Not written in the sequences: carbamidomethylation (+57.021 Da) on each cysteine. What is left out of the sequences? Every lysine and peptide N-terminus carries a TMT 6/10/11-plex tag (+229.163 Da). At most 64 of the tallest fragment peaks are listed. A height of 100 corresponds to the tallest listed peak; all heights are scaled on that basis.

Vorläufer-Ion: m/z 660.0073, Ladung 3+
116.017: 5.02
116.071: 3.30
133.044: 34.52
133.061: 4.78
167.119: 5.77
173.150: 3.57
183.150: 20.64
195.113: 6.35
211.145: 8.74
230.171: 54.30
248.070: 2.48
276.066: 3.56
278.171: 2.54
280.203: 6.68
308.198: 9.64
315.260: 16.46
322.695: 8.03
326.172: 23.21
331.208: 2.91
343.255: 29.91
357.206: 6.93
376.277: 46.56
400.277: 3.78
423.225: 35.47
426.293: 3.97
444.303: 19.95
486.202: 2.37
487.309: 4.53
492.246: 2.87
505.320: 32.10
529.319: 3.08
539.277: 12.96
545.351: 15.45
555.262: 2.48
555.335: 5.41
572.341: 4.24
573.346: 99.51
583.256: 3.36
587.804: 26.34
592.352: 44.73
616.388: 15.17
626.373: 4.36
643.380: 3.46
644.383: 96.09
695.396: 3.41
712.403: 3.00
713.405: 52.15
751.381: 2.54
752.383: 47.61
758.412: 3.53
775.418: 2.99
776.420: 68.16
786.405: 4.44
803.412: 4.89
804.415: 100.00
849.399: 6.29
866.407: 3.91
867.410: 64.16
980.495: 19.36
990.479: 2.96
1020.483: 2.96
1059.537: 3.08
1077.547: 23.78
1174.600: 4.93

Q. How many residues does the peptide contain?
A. Residue count: 13.

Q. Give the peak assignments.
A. y1+ (376.277) | y2+ (505.320) | y3+ (592.352) | y4+ (752.383) | y5+ (867.410) | y6+ (980.495) | y7+ (1077.547) | y7++ (539.277) | y8+ (1174.600) | y8++ (587.804) | b1+ (343.255) | b2+ (444.303) | b3+ (573.346) | b4+ (644.383) | b5+ (804.415) | y2-H2O+ (487.309) | y5-H2O+ (849.399) | y7-H2O+ (1059.537) | b2-H2O+ (426.293) | b3-H2O+ (555.335) | b4-H2O+ (626.373) | b5-H2O+ (786.405) | a1+ (315.260) | a3+ (545.351) | a4+ (616.388) | a5+ (776.420) | int(PP-CO) (167.119) | int(PL-CO) (183.150) | int(PP) (195.113) | int(PL) (211.145) | int(CS) (248.070) | int(N(+0.98)C) (276.066) | int(PPL) (308.198) | int(PLN(+0.98)) (326.172) | int(PPLN(+0.98)) (423.225) | int(PLN(+0.98)C) (486.202) | int(PPLN(+0.98)C) (583.256) | immonium C(cam) (133.044) | tag ion (230.171)

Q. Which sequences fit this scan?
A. ITEACPPLN(+0.98)CSEK 0.99

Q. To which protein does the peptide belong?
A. Protein kinase C-binding protein NELL1 (Nell1, Q2VWQ2), residues 364 to 376.

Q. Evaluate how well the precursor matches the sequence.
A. Since the calculated m/z is 660.0057, the error works out to +2.4 ppm.

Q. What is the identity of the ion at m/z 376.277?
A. The ion y1+ accounts for m/z 376.277: the last residue (K), charge 1+.